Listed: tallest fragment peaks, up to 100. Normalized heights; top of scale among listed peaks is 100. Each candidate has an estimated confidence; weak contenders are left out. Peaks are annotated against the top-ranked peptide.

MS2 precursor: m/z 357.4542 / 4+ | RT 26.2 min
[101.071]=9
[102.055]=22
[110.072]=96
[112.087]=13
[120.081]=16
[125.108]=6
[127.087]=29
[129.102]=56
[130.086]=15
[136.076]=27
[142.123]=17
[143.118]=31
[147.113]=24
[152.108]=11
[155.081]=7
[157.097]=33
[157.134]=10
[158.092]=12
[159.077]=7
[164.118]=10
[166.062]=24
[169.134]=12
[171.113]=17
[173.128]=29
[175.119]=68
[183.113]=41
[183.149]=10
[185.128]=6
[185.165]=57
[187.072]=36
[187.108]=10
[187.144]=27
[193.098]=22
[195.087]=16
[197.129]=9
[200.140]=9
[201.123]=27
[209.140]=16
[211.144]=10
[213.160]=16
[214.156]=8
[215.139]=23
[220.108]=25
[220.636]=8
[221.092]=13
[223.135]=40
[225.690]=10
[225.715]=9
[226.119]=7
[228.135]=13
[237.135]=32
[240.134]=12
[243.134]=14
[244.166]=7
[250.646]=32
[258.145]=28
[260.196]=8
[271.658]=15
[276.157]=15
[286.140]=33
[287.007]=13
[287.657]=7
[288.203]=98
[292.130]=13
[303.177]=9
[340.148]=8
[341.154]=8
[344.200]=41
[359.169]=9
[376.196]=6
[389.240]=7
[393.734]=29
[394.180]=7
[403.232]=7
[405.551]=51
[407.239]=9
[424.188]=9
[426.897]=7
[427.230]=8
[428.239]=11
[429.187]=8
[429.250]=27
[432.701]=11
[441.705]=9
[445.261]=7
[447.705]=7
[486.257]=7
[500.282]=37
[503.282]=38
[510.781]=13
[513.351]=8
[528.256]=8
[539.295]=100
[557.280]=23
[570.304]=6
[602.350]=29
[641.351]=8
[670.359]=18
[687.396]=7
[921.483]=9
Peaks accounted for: 102.055 Imm-E | 110.072 Imm-H | 112.087 Imm-R-NH3 | 136.076 Imm-Y | 158.092 y1-NH3 | 175.119 y1 | 185.165 a2 | 213.160 b2 | 223.135 y3^2 | 287.657 y4^2 | 292.130 int. GYA | 344.200 y5^2 | 393.734 y6^2 | 405.551 y10^3 | 407.239 b4 | 428.239 y3-NH3 | 429.187 int. HGYA | 429.250 y7^2 | 445.261 y3 | 510.781 y8^2 | 539.295 y9^2 | 557.280 y4-NH3 | 570.304 b5 | 641.351 b6 | 670.359 y5-NH3 | 687.396 y5
Ranking:
  IVHGYAVIENRR, 0.99
PTMs: none
Precursor mass error: +2.5 ppm
Explained intensity: 36%
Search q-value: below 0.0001
Source protein: Thioesterase family protein (OGH68_27430, A0ABY6ICU6)
Position in protein: 290-301
Species: Streptomyces peucetius
Observed mass: 1425.788 Da
Order taken from the database: I1-V2, N10-R11

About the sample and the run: The material is from Streptomyces peucetius subsp. caesius. The protein sample was treated with trypsin for digestion. Spectra were acquired by HCD fragmentation; the instrument was Q Exactive HF.